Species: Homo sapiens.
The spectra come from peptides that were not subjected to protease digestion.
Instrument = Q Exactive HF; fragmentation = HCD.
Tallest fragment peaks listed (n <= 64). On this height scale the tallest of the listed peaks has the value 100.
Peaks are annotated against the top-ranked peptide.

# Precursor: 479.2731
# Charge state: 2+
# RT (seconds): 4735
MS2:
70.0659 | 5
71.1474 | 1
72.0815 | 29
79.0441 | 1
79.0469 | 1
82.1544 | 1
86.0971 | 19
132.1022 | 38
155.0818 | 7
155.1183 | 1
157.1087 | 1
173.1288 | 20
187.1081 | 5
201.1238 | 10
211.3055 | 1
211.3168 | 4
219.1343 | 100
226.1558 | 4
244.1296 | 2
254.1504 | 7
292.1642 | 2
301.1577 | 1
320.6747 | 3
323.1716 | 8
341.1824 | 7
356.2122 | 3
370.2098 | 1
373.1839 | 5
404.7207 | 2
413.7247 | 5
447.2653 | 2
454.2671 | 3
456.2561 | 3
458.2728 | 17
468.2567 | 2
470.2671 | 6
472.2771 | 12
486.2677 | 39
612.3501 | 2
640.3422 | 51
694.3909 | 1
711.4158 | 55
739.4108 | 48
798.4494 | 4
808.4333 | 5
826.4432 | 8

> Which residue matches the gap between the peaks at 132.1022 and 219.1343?
A difference of 87.0321 is observed; it matches serine (S), residue mass 87.0320.

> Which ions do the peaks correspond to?
70.0659 (imm. P) | 72.0815 (imm. V) | 86.0971 (imm. L/I) | 132.1022 (y1) | 155.0818 (internal PG) | 187.1081 (internal VS) | 201.1238 (y2-H2O) | 219.1343 (y2) | 244.1296 (internal GVS) | 254.1504 (internal PGV) | 292.1642 (b5(2+)) | 320.6747 (b6(2+)) | 341.1824 (internal PGVS) | 370.2098 (b7(2+)) | 373.1839 (b3) | 404.7207 (b8-H2O(2+)) | 413.7247 (b8(2+)) | 454.2671 (y5-H2O) | 458.2728 (a4) | 468.2567 (b4-H2O) | 470.2671 (p-H2O(2+)) | 472.2771 (y5) | 486.2677 (b4) | 612.3501 (a6) | 640.3422 (b6) | 711.4158 (a7) | 739.4108 (b7) | 798.4494 (a8) | 808.4333 (b8-H2O) | 826.4432 (b8)

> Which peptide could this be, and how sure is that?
{"RESIPGVSL": 0.99}

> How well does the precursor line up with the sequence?
By calculation the m/z is 479.2718, which means an error of +2.7 ppm.